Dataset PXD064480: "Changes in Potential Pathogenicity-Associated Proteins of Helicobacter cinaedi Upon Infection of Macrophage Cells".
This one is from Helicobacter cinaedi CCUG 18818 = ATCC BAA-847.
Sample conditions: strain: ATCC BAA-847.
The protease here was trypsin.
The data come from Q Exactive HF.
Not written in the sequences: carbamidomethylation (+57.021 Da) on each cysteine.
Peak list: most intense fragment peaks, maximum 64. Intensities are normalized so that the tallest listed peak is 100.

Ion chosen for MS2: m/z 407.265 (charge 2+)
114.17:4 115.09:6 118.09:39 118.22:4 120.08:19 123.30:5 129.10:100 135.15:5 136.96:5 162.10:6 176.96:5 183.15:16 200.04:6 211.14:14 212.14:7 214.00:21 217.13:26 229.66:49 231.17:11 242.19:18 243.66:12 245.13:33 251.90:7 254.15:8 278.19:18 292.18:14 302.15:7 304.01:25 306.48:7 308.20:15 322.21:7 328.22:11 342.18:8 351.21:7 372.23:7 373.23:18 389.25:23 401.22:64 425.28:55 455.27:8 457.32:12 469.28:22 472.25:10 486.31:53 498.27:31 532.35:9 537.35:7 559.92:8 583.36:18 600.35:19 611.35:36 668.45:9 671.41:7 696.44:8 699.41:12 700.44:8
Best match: LKFPPLV
Est. probability: 0.99
Not ruled out: none
Modified residues: none
Elemental formula: C42H68N8O8
Calculated mass: 812.5160 Da
Matched intensity: 37%
Cleavages seen: 6 of 6
Observed mass: 812.515 Da
Peak identities:
m/z 118.09: y1+
m/z 120.08: imm. F
m/z 231.17: y2+
m/z 242.19: b2+
m/z 243.66: b4++
m/z 292.18: b5++
m/z 308.20: int. PPL
m/z 328.22: y3+
m/z 342.18: int. FPP
m/z 372.23: b3-NH3+
m/z 373.23: int. KFP
m/z 389.25: b3+
m/z 425.28: y4+
m/z 455.27: int. FPPL
m/z 469.28: b4-NH3+
m/z 486.31: b4+
m/z 583.36: b5+
m/z 696.44: b6+
m/z 700.44: y6+